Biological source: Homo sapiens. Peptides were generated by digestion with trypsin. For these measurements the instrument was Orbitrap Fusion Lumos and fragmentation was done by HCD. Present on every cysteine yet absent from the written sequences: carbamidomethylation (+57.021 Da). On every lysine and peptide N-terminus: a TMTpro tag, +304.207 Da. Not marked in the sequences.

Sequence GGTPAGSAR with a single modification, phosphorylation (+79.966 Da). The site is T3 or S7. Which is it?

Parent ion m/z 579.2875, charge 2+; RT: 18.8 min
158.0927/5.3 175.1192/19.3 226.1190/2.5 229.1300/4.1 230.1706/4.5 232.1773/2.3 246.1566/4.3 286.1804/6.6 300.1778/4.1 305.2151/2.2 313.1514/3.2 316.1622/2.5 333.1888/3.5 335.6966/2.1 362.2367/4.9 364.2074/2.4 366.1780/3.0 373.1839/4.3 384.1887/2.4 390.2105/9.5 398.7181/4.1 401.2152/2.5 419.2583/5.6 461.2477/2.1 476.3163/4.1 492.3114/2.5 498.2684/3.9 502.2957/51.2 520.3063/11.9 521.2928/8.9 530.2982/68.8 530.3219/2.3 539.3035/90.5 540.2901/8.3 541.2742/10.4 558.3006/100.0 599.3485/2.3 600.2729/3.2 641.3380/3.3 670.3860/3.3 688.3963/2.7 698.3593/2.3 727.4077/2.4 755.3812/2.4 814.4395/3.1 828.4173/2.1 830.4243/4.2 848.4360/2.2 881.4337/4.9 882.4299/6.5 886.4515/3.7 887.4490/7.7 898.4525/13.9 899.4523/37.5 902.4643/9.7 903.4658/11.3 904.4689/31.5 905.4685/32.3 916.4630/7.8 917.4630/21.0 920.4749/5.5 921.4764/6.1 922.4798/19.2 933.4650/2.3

The site is T3, and the peptide is written GGT[Phospho]PAGSAR. ion(s): y3 at 333.1888, y4 at 390.2105 and y6 at 558.3006 | fits: T3 | does not fit: S7.

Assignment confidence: very high
Peak labels:
158.0927: y1-NH3
175.1192: y1
226.1190: int. PAG
229.1300: y2-NH3
246.1566: y2
305.2151: intact tag
313.1514: int. PAGS
316.1622: y3-NH3
333.1888: y3
362.2367: b1
373.1839: y4-NH3
384.1887: int. PAGSA
390.2105: y4
419.2583: b2
461.2477: y5
502.2957: b3-H3PO4
530.2982: parent-H3PO4^2+
540.2901: y6-H2O
541.2742: y6-NH3
558.3006: y6
599.3485: b4-H3PO4
600.2729: b3
641.3380: y7-H3PO4
670.3860: b5-H3PO4
698.3593: y8-H3PO4
727.4077: b6-H3PO4
814.4395: b7-H3PO4